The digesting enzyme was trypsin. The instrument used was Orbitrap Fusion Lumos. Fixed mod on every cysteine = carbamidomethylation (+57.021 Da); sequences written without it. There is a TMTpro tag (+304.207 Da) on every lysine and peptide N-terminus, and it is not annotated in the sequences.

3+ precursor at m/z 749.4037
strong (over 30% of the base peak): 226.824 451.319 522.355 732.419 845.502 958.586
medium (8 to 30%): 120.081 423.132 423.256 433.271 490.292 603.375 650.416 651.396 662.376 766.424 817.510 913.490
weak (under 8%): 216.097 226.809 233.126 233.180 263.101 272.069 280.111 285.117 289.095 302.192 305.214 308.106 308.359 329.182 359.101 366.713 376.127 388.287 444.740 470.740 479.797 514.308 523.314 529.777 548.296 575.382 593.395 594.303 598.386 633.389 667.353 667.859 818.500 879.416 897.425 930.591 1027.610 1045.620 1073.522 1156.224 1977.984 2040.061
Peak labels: 451.319 y1, 522.355 y2, 651.396 y3, 766.424 y4, 913.490 y5, 1073.522 y6, 433.271 b1, 490.292 b2, 603.375 b3, 732.419 b4, 845.502 b5, 958.586 b6, 1045.620 b7, 633.389 y3-H2O, 1027.610 b7-H2O, 575.382 a3, 817.510 a5, 930.591 a6, 216.097 int(SQ), 263.101 int(FD), 280.111 int(CF-CO), 289.095 int(QC), 308.106 int(CF), 329.182 int(ISQ), 376.127 int(SQC), 423.132 int(CFD), 120.081 imm. F, 305.214 tag ion
Match: QGLEIISQCFDEAK
Certainty: very high, 99%
Modifications: only the fixed ones; Elemental formula: C86[13C]14H162N20[15N]4O31S; Theoretical neutral mass: 2245.1910 Da; Precursor mass error: -0.8 ppm; Intensity explained: 72%; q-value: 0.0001; Order taken from the database: none